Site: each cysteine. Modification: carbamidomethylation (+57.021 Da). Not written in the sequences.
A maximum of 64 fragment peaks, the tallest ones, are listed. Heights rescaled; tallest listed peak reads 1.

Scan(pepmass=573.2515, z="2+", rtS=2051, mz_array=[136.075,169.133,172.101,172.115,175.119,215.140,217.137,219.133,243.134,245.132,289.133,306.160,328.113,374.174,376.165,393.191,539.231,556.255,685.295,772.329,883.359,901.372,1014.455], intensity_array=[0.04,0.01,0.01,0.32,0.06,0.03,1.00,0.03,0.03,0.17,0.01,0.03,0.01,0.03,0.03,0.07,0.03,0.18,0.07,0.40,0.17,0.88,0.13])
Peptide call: MIESEYSMR - very strong, 99%
Elemental formula: C47H76N12O17S2 | Share of listed intensity explained: 90% | Protein: Probable E3 ubiquitin-protein ligase TRIML2 (TRIML2, Q8N7C3) | Protein positions: 104-112 | Organism: Homo sapiens | Order taken from the database: none
Ions assigned: 217.137 a2 | 901.372 y7 | 772.329 y6 | 556.255 y4 | 883.359 y7-H2O | 245.132 b2 | 1014.455 y8 | 393.191 y3 | 685.295 y5 | 175.119 y1 | 136.075 imm Y | 215.140 int. IE-CO | 374.174 b3 | 539.231 y4-NH3 | 243.134 int. IE | 306.160 y2 | 376.165 y3-NH3 | 289.133 y2-NH3

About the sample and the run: The biological source of the sample is Homo sapiens. enzyme=trypsin. Method used for fragmentation: HCD.